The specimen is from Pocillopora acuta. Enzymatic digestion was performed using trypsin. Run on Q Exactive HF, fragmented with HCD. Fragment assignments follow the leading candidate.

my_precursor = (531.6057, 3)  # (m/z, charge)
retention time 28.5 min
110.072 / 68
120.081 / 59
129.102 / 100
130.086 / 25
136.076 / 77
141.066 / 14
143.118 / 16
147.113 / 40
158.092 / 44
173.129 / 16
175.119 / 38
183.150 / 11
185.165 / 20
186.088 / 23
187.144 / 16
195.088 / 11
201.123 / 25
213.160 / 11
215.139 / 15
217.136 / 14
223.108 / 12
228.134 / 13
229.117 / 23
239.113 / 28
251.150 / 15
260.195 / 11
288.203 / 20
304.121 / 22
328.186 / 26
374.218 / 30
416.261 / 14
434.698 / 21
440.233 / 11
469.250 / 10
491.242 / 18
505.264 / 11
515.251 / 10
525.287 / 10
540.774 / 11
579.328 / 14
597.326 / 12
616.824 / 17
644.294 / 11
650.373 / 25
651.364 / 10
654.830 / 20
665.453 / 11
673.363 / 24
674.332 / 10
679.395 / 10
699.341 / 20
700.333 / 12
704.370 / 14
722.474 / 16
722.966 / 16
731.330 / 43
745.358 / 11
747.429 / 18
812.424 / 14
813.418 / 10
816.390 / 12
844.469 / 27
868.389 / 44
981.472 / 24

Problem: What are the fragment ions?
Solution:
m/z 110.072: Imm-H
m/z 158.092: a2
m/z 175.119: y1
m/z 186.088: b2
m/z 328.186: int(VDL)
m/z 434.698: y7^2+
m/z 491.242: y8^2+
m/z 515.251: y4
m/z 540.774: y9^2+
m/z 644.294: y5
m/z 654.830: y11^2+
m/z 704.370: y12^2+
m/z 731.330: y6
m/z 844.469: b8-H2O
m/z 868.389: y7
m/z 981.472: y8

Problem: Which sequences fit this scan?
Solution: NAVDLVLHSEENPR
Confidence in the match: 99%
Also possible: none